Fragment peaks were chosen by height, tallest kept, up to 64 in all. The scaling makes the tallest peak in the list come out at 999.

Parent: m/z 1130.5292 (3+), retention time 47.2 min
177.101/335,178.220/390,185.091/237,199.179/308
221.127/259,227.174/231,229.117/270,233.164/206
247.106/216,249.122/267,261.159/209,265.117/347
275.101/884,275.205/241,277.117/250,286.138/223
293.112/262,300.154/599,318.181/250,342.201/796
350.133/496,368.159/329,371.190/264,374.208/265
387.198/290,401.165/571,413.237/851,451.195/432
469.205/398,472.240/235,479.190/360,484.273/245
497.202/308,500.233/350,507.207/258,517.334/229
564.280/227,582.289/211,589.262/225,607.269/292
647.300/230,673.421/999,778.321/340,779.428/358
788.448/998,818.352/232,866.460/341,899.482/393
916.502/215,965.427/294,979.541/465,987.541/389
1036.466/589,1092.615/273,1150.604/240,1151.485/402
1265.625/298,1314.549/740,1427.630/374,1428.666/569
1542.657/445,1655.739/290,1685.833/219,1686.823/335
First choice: EYGFIFPSSEVYDGLSAVYDYAQN[+0.9840]GVELKK
P(correct): 90%
Not ruled out: none close
Modified residues: deamidation on N24 | Chemical formula: C157H225N33O51 | Precursor error: -10.9 ppm | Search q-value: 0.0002 | From protein: Glycine--tRNA ligase (glyQS, A5FLU2) | Location: 17-46 | Species: Flavobacterium johnsoniae | Observed mass: 3388.566 Da | Residues the ladder does not order: E1-Y2, I5-L15, S16-Y19, G25-V26, E27-L28
Labelled peaks: 265.12 (a2), 275.10 (b2-18), 275.21 (y2), 286.14 (int DGL), 293.11 (b2), 318.18 (int GFI), 342.20 (int VEL), 350.13 (b3), 368.16 (int YGF), 401.17 (int PSSE), 469.21 (a4), 479.19 (b4-18), 497.20 (b4), 500.23 (int PSSEV), 507.21 (int EVYD), 517.33 (y4), 673.42 (y6), 788.45 (y7), 899.48 (y8-17), 916.50 (y8), 987.54 (y9), 1150.60 (y10), 1265.63 (y11), 1685.83 (y15), 1686.82 (y15+i)

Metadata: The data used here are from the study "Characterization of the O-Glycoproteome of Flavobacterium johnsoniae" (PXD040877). Species of origin: Flavobacterium johnsoniae UW101. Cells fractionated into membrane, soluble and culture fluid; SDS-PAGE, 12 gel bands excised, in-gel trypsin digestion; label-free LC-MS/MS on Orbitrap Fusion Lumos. Sample details: strain: UW101; material: soluble fraction; extract: SDS-PAGE gel bands, trypsin digest. The sample was digested using trypsin. Instrument = Orbitrap Fusion Lumos.